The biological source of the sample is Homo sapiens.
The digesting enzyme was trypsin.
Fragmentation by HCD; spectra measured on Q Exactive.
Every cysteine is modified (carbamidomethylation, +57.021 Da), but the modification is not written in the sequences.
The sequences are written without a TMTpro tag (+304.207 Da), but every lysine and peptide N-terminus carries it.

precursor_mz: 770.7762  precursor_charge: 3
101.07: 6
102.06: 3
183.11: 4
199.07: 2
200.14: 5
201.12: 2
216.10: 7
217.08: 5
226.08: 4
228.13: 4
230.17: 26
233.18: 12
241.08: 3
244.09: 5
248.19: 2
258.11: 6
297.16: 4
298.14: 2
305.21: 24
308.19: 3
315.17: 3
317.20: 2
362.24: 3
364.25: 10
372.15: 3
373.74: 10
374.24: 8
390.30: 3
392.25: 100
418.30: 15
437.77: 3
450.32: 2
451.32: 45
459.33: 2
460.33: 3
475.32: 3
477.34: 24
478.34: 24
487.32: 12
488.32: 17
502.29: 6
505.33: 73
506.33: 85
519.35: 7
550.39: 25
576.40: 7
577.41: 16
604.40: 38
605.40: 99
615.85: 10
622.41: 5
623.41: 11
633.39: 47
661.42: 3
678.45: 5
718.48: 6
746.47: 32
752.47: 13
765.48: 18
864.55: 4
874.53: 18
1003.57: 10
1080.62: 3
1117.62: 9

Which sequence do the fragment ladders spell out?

Neutral mass 2309.307 Da (precursor m/z 770.7762, 3+).

y series, read from the C-terminus, starting from water plus a proton (19.018):
y1 451.32: +432.30 = K(+304.21)
y2 550.39: +99.07 = V
y3 678.45: +128.06 = Q
y4 765.48: +87.03 = S
y5 864.55: +99.07 = V
y7 1080.62: +216.07 = maybe D + T, or E + S; order not shown
From the last y ion up to MH+: 1229.69 = an unread stretch

b series, reading in from the N-terminus, initial value a proton (1.007):
b1 418.30: +417.29 = L/I with the terminal +304.21
b2 519.35: +101.05 = T
b3 633.39: +114.04 = N
b4 746.47: +113.08 = L/I
b5 874.53: +128.06 = Q
b6 1003.57: +129.04 = E
b7 1117.62: +114.05 = N

b 1117.62 plus y 1080.62 differs from the neutral mass plus two protons by 113.08 = L/I

These steps get as far as LTNLQENL[216.07]VSQVK, leaving the gaps open. I and L are not distinguished.

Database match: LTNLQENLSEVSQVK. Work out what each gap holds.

216.07 Da is SE, whose residues add up to 216.075.
Calculated mass 2309.309 Da; observed 2309.307 Da.

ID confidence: 0.99
Peak identities:
m/z 101.07: Imm-Q
m/z 102.06: Imm-E
m/z 297.16: NLS-H2O internal
m/z 305.21: whole tag
m/z 315.17: NLS internal
m/z 372.15: QEN internal
m/z 374.24: y4-H2O^2+
m/z 390.30: a1
m/z 418.30: b1
m/z 451.32: y1
m/z 519.35: b2
m/z 550.39: y2
m/z 633.39: b3
m/z 661.42: y3-NH3
m/z 678.45: y3
m/z 718.48: a4
m/z 746.47: b4
m/z 765.48: y4
m/z 864.55: y5
m/z 874.53: b5
m/z 1003.57: b6
m/z 1080.62: y7
m/z 1117.62: b7